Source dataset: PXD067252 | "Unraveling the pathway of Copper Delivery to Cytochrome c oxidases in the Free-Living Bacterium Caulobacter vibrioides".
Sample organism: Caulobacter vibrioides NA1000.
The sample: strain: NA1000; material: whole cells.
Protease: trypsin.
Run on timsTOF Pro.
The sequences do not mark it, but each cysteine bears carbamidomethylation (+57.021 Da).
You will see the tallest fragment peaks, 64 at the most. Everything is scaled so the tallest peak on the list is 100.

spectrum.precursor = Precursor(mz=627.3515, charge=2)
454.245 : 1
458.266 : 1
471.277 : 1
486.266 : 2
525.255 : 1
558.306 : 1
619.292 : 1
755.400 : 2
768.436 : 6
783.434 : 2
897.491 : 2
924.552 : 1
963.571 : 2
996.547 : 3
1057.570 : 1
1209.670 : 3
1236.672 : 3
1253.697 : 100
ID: TRVEPLSPAQR
Est. probability: 0.90
Competing matches: none in contention
Modified residues: none
Elemental formula: C53H92N18O17
Error: -0.3 ppm
Bonds covered: 5 of 10
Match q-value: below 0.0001
From protein: DNA repair protein RecN (CCNA_02062, A0A0H3C835)
Order not fixed by the main ion series: T1-R2, P5-L6, P8-R11
Explained peaks: y4 471.277 | y5 558.306 | y7 768.436 | y8 897.491 | y9 996.547 | b4 486.266 | b7 783.434 | y4-NH3 454.245 | precursor 1253.697